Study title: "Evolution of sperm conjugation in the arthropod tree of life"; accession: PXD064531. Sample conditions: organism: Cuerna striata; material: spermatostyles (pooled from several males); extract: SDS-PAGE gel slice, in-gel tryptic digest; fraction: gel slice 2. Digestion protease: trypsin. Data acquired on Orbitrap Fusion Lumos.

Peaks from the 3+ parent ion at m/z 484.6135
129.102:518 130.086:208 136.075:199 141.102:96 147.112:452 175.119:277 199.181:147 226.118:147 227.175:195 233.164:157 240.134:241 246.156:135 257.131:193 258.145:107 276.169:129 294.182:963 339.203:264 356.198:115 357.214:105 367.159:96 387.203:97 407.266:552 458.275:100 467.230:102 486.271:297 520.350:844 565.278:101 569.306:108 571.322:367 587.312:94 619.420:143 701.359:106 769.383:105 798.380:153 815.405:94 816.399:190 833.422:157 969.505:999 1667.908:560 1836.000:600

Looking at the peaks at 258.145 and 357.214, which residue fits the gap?
The distance between the peaks is 99.069, which fits the residue mass of valine (V), 99.068.

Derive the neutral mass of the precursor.
1450.819 Da = 3 × (m/z − 1.00728).

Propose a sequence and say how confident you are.
1. EKVFTNNVLLFK (99%)

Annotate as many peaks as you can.
- y1-H2O, 129.10
- y1-NH3, 130.09
- y1, 147.11
- LL-CO internal, 199.18
- LL internal, 227.18
- b2-H2O, 240.13
- b2, 258.15
- y2-H2O, 276.17
- y2, 294.18
- b3-H2O, 339.20
- b3, 357.21
- y3, 407.27
- b4-H2O, 486.27
- y4, 520.35
- b10-NH3(2+), 571.32
- y5, 619.42
- b6-H2O, 701.36
- b7-H2O, 815.41
- b7, 833.42

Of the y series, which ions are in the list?
y1, y2, y3, y4 and y5.